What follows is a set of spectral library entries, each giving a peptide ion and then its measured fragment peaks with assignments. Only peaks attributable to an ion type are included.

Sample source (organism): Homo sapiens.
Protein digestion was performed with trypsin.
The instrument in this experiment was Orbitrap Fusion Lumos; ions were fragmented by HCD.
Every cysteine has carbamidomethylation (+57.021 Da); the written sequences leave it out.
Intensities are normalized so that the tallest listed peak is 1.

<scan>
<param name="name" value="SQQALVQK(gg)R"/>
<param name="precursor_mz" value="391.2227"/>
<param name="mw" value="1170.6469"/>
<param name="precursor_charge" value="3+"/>
<mz_values>175.118 216.097 344.157 417.256 528.283 545.315 644.385</mz_values>
<intensity_values>0.567 0.384 0.271 0.404 0.198 1.000 0.426</intensity_values>
<ion>"y1" "b2" "b3" "y2" "b5" "y3" "y4"</ion>
</scan>
Match confidence: 99%